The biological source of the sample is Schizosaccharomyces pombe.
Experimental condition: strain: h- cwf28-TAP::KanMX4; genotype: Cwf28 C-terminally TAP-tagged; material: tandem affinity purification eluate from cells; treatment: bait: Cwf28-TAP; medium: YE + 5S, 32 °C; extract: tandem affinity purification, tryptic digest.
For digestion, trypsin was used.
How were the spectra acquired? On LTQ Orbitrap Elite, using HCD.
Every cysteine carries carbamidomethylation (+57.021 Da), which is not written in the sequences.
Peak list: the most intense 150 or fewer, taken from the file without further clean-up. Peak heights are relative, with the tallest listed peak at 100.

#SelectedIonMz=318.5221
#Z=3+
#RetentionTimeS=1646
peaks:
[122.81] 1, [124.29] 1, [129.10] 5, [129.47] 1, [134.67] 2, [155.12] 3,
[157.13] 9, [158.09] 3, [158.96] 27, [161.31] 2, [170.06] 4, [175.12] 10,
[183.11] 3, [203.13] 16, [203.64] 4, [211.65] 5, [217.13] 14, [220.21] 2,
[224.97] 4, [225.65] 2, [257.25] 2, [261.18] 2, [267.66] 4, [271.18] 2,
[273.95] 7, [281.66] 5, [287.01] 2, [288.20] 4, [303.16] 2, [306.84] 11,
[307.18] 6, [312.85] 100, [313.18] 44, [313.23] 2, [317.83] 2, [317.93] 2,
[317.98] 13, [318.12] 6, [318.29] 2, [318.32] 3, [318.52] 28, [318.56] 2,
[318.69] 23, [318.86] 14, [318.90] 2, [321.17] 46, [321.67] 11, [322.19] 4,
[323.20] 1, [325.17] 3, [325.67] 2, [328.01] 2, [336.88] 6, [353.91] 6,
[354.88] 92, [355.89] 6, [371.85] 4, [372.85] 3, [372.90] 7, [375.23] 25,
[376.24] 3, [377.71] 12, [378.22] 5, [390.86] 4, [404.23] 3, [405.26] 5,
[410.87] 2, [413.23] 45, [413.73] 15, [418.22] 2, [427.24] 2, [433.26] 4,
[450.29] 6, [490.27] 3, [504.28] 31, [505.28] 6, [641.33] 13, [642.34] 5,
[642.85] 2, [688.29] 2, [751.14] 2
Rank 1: KAIHESLR, 99%
Share of listed intensity explained: 58%
Bond coverage: 7 of 7
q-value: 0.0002
Protein: Protein pal1 (pal1, Q9UU83)
Position in protein: 230-237
Organism: Schizosaccharomyces pombe
Neutral mass: 952.544 Da
Peak assignments: 158.09 y(1)-17, 175.12 y(1), 183.11 b(2)-17, 217.13 b(4)-17^2, 225.65 b(4)^2, 271.18 y(2)-17, 281.66 b(5)-17^2, 288.20 y(2), 312.85 precursor-17^3, 313.18 precursor-17^3 isotope, 318.52 precursor^3, 318.86 precursor^3 isotope, 321.17 y(5)^2, 321.67 y(5)^2 isotope, 322.19 internal AIH, 323.20 internal AIH isotope, 325.17 b(6)-17^2, 325.67 b(6)-17^2 isotope, 375.23 y(3), 376.24 y(3) isotope, 377.71 y(6)^2, 378.22 y(6)^2 isotope, 413.23 y(7)^2, 413.73 y(7)^2 isotope, 433.26 b(4)-17, 504.28 y(4), 505.28 y(4) isotope, 641.33 y(5), 642.34 y(5) isotope